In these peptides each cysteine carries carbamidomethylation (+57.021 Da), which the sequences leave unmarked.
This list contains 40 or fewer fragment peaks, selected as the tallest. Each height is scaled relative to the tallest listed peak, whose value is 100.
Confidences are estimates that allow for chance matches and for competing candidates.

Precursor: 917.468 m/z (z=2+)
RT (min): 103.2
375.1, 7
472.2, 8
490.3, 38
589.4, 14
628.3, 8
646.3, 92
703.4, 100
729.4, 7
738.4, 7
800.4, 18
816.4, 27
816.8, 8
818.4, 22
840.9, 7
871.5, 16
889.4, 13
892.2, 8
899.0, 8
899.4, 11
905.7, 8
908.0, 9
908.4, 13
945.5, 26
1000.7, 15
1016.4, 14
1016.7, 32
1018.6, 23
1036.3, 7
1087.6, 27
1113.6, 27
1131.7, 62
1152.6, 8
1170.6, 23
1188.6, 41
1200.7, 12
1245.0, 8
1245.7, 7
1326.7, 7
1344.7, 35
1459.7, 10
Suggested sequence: TAATSAMLAAELGGVDSLR
Confidence: high
Molecular formula: C76H132N22O28S
Calculated monoisotopic mass: 1832.9302 Da
Intensity explained: 85%
Cleavages seen: 10 of 18
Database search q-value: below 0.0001
Order taken from the database: T1-M7, S17-R19
Assignments:
y3	375.1
y4	490.3
y5	589.4
y6	646.3
y7	703.4
y8	816.4
y9	945.5
y10	1016.7
y11	1087.6
y12	1200.7
b9	818.4
b10	889.4
b11	1018.6
b12	1131.7
b13	1188.6
b14	1245.7
b15	1344.7
b16	1459.7
y6-H2O	628.3
b8-H2O	729.4
b9-H2O	800.4
b10-H2O	871.5
b12-H2O	1113.6
b13-H2O	1170.6
b15-H2O	1326.7
precursor-H2O^2	908.4

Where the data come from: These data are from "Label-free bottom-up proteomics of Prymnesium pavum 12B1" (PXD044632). In terms of species, the sample is from Prymnesium parvum. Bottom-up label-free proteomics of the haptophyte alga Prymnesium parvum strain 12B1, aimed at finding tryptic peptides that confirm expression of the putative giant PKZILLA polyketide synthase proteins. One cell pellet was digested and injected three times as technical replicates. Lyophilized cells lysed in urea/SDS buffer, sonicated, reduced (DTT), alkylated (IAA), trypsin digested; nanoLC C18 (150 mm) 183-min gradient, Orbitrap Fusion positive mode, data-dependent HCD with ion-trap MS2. Experimental condition: strain: 12B1; material: lyophilized cell pellet; extract: tryptic peptides (urea/SDS lysate). Digestion: trypsin. Peptides were fragmented with CID and the spectra were recorded on Orbitrap Fusion. Fragments were measured at unit resolution, so match them within 0.5 m/z.